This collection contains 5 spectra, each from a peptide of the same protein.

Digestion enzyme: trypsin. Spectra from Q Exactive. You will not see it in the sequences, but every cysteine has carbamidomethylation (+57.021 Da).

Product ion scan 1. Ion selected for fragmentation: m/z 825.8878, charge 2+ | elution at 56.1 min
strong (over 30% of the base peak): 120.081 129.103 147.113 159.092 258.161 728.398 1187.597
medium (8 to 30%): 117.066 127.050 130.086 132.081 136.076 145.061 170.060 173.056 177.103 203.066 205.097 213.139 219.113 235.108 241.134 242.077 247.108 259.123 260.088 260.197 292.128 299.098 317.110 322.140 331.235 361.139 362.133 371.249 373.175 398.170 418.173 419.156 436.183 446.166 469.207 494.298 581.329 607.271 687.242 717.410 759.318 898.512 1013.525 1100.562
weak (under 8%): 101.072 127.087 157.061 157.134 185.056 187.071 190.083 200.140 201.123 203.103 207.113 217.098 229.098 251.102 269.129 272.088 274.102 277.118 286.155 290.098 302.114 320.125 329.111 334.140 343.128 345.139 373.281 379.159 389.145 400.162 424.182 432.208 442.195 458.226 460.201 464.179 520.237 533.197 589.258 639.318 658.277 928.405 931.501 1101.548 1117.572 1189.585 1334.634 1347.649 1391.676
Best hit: GSDGFSSDAVFSYAIK
Chance of being right: 99%
Fragment ions: 117.066 a(2), 120.081 F immonium, 127.050 b(2)-H2O, 129.103 y(1)-H2O, 130.086 y(1)-NH3, 136.076 Y immonium, 145.061 b(2), 147.113 y(1), 173.056 int DG, 177.103 int GF-CO, 185.056 int SD-H2O, 187.071 int DA, 203.066 int SD, 205.097 int GF, 207.113 int FS-CO, 217.098 int FS-H2O, 235.108 int FS, 242.077 b(3)-H2O, 251.102 int SY, 260.088 b(3), 260.197 y(2), 272.088 int SSD-H2O, 274.102 int SDA, 290.098 int SSD, 292.128 int GFS, 299.098 b(4)-H2O, 317.110 b(4), 320.125 int DGF, 322.140 int FSS, 331.235 y(3), 373.175 int SDAV, 379.159 int GFSS, 398.170 int FSY, 436.183 a(5), 446.166 b(5)-H2O, 464.179 b(5), 469.207 int FSYA, 494.298 y(4), 533.197 b(6)-H2O, 581.329 y(5), 728.398 y(6), 898.512 y(8), 1013.525 y(9), 1100.562 y(10), 1187.597 y(11), 1391.676 y(13)

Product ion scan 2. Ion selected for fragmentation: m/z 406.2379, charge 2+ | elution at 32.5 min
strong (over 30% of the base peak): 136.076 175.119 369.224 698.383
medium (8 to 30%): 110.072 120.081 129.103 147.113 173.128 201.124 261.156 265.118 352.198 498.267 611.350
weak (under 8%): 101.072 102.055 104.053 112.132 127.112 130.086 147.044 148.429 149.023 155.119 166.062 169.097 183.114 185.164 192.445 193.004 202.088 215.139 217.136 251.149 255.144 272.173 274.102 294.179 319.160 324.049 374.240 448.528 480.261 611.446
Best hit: LSLEPPR
Chance of being right: 99%
Fragment ions: 102.055 E immonium, 173.128 a(2), 175.119 y(1), 183.114 b(2)-H2O, 201.124 b(2), 255.144 y(2)-NH3, 272.173 y(2), 352.198 y(3)-NH3, 369.224 y(3), 480.261 y(4)-H2O, 498.267 y(4), 611.350 y(5), 698.383 y(6)

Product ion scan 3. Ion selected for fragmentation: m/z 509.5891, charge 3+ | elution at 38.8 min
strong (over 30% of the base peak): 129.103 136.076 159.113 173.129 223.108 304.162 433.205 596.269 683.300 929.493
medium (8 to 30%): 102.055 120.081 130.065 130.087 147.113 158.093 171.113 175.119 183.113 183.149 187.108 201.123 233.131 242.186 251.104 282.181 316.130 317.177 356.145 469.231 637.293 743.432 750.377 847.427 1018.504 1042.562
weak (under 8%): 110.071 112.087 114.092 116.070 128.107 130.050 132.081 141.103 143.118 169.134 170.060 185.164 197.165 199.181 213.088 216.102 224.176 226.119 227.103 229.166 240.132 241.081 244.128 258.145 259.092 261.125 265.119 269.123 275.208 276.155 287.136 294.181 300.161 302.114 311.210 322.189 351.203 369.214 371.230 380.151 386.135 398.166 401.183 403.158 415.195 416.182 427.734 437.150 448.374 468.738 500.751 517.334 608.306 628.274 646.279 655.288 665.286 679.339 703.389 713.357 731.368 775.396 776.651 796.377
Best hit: LKWESSISYEER
Chance of being right: 98%
Fragment ions: 102.055 E immonium, 112.087 R-NH3 immonium, 136.076 Y immonium, 158.093 y(1)-NH3, 175.119 y(1), 224.176 b(2)-H2O, 242.186 b(2), 287.136 y(2)-NH3, 304.162 y(2), 403.158 int WES, 415.195 y(3)-H2O, 416.182 y(3)-NH3, 433.205 y(3), 596.269 y(4), 665.286 y(5)-H2O, 683.300 y(5), 713.357 b(6)-H2O, 731.368 b(6), 796.377 y(6)

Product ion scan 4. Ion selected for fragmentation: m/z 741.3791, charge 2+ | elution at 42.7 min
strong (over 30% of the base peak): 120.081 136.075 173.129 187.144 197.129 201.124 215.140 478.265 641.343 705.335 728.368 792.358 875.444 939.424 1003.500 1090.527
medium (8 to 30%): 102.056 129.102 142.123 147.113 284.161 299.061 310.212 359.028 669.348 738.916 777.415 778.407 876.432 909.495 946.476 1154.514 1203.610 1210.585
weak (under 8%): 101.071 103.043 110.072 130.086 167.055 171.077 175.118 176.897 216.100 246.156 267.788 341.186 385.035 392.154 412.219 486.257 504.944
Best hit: LTLSGAFSPM(ox)QSAR
Chance of being right: 99%
Fragment ions: 101.071 Q immonium, 120.081 F immonium, 175.118 y(1), 187.144 a(2), 197.129 b(2)-H2O, 215.140 b(2), 246.156 y(2), 310.212 b(3)-H2O, 705.335 y(6), 728.368 y(7)-CH4SO, 777.415 b(8), 792.358 y(7), 939.424 y(8), 946.476 y(9)-CH4SO, 1003.500 b(10)-H2O, 1090.527 y(11)-CH4SO, 1154.514 y(11), 1203.610 y(12)-CH4SO

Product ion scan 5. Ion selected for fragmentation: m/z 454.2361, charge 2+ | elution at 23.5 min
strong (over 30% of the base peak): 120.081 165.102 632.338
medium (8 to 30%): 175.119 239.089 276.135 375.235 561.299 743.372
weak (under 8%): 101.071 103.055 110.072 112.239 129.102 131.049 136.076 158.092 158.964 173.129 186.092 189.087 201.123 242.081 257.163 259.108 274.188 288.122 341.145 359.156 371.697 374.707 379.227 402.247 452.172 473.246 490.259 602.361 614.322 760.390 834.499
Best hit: FQAADTVR
Chance of being right: 99%
Fragment ions: 101.071 Q immonium, 120.081 F immonium, 158.092 y(1)-NH3, 173.129 int TV-CO, 175.119 y(1), 201.123 int TV, 257.163 y(2)-NH3, 259.108 b(2)-NH3, 274.188 y(2), 276.135 b(2), 288.122 int ADT, 359.156 int AADT, 371.697 y(7)-H2O(2+), 375.235 y(3), 490.259 y(4), 561.299 y(5), 614.322 y(6)-H2O, 632.338 y(6), 743.372 y(7)-NH3, 760.390 y(7)

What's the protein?
DUF2764 family protein (TPE_1504, S6A8K7, Treponema pedis).

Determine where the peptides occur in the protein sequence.
LSLEPPR (46-52), LKWESSISYEER (84-95), LTLSGAFSPMQSAR (96-109), FQAADTVR (129-136), GSDGFSSDAVFSYAIK (137-152).

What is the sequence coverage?
In residues: 57 of 184, or 31%.